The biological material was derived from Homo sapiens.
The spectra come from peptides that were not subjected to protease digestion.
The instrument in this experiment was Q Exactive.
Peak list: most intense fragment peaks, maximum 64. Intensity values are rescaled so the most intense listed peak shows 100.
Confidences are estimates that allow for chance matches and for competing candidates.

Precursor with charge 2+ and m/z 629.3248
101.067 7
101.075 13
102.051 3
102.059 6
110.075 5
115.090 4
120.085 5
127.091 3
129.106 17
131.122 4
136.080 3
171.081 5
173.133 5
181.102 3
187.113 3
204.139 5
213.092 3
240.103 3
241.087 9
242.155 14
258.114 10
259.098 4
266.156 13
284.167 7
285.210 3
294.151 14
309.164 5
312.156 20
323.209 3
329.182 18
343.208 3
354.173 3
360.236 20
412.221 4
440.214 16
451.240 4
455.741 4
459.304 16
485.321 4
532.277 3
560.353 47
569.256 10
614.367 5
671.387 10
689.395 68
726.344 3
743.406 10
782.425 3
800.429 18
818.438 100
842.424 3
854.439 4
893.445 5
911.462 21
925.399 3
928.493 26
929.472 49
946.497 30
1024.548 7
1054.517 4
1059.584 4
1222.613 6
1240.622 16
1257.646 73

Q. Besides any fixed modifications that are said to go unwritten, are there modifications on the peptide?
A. Yes. Modification(s): cyclisation to pyroglutamate on the N-terminus.

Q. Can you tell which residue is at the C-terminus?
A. The residue is glycine (G).

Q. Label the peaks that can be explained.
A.
- b3, 312.156
- SLQ internal, 329.182
- y3-NH3, 343.208
- y3, 360.236
- a4, 412.221
- b4, 440.214
- y4, 459.304
- TVRK internal, 485.321
- y5, 560.353
- b5, 569.256
- y6-H2O, 671.387
- y6, 689.395
- y7-H2O, 800.429
- y7, 818.438
- y8-H2O, 928.493
- y8-NH3, 929.472
- y8, 946.497
- b9, 1054.517
- y9, 1059.584
- p, 1257.646

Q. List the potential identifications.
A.
1) (-17.03)-QSLQEETVRKG - 0.99

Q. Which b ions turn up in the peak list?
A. b3, b4, b5 and b9.